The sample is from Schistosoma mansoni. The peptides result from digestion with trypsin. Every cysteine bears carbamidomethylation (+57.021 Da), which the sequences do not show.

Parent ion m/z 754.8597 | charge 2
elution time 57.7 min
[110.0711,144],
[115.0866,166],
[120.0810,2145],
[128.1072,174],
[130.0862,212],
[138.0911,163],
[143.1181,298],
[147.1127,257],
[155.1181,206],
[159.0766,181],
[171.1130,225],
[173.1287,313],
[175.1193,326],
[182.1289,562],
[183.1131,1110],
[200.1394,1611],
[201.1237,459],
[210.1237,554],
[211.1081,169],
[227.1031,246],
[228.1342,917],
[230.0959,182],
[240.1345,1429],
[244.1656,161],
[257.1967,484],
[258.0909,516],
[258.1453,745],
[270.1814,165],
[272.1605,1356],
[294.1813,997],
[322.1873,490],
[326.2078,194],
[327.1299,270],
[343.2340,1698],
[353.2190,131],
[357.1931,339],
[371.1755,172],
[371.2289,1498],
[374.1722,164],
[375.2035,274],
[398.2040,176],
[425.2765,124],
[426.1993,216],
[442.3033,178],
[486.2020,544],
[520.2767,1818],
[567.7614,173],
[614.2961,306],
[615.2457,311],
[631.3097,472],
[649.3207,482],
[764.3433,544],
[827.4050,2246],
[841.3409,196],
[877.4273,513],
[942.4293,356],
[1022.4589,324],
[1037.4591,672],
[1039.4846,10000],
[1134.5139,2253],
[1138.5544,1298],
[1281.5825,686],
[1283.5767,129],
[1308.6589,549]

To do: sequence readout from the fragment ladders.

Charge 2+ and m/z 754.8597 put the neutral mass of the precursor at 1507.705 Da.

y ions: C-terminus first, starting mass water plus a proton (19.018):
y1 147.1127: +128.0949 = K
y2 294.1813: +147.0686 = F
y4 520.2767: +226.0954 = a gap (could be E + P, in either order)
y5 649.3207: +129.0440 = E
y6 764.3433: +115.0226 = D
y7 877.4273: +113.0840 = L/I
y8 1037.4591: +160.0318 = C(+57.02)
y9 1134.5139: +97.0548 = P
y10 1281.5825: +147.0686 = F
Between the last y ion and the whole peptide (MH+): 227.13 = a gap (could be A + R, or L/I + N, or Q + V, in either order)

b ladder from the N-terminus, baseline proton = 1.007:
b2 228.1342: +227.1269 = a gap (could be A + R, or L/I + N, or Q + V, in either order)
b3 375.2035: +147.0693 = F

So far the sequence reads [227.1269]FPCLDE[226.0954]FK, with masses in place of the unread parts. L is written for L/I.

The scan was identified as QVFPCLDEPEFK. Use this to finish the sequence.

QV weighs 227.127, for the gap of 227.1269.
PE weighs 226.095, for the gap of 226.0954.
Its calculated mass is 1507.702 Da, and the precursor gives 1507.705.

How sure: almost certain, 99%
Ions assigned: 147.1127 is y(1) +K, 294.1813 is y(2) +F, 520.2767 is y(4) +PE, 649.3207 is y(5) +E, 764.3433 is y(6) +D, 877.4273 is y(7) +L, 1037.4591 is y(8) +C, 1134.5139 is y(9) +P, 567.7614 is y(9)++, 1281.5825 is y(10) +F, 228.1342 is b(2) +QV, 375.2035 is b(3) +F, 130.0862 is y(1)-NH3, 631.3097 is y(5)-H2O, 210.1237 is b(2)-H2O, 211.1081 is b(2)-NH3, 357.1931 is b(3)-H2O, 200.1394 is a(2), 371.1755 is internal-PCL, 374.1722 is internal-PEF, 486.2020 is internal-PCLD, 615.2457 is internal-PCLDE, 120.0810 is imm(F)
Likely also present: VTGLVPDNVYEFR, charge 2, m/z 754.89; its peaks: 175.1193 is y(1), 201.1237 is b(2), 258.1453 is b(3), 322.1873 is y(2), 371.2289 is b(4), 614.2961 is y(4), 827.4050 is y(6), 942.4293 is y(7), 1039.4846 is y(8), 1138.5544 is y(9), 1308.6589 is y(11)